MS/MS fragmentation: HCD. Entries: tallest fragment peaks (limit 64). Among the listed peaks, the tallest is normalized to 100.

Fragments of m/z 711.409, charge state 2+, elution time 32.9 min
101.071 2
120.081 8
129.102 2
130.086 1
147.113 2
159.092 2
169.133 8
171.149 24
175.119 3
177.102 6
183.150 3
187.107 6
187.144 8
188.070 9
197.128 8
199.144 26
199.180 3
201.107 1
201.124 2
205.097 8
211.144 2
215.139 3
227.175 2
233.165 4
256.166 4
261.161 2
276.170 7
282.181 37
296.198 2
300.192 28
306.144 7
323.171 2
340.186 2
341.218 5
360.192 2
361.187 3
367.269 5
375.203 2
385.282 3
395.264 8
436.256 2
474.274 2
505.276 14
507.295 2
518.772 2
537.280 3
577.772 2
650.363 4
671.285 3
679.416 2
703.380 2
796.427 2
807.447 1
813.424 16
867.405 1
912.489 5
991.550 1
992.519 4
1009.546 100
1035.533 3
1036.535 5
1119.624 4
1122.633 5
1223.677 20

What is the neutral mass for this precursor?
A neutral mass of 1420.803 Da follows from (m/z − 1.00728) × 2.

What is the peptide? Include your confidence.
VVTLPVYLNFTR
Certainty: 0.99

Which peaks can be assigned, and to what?
120.081 [imm. F] | 169.133 [internal PV-CO] | 171.149 [a2] | 175.119 [y1] | 183.150 [internal LP-CO] | 187.144 [internal TL-CO] | 197.128 [internal PV] | 199.144 [b2] | 201.124 [internal VT] | 211.144 [internal LP] | 215.139 [internal TL] | 276.170 [y2] | 282.181 [b3-H2O] | 300.192 [b3] | 360.192 [internal PVY] | 375.203 [internal LNF] | 395.264 [b4-H2O] | 505.276 [y8(2+)] | 537.280 [y4] | 650.363 [y5] | 813.424 [y6] | 912.489 [y7] | 992.519 [y8-NH3] | 1009.546 [y8] | 1122.633 [y9] | 1223.677 [y10]

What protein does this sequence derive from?
Cytoplasmic dynein 1 heavy chain 1 (DYNC1H1, Q14204), residues 4604 to 4615.

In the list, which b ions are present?
b2 and b3.

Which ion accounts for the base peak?
That peak, m/z 1009.546, is y8: the last 8 residues (PVYLNFTR), charge 1+.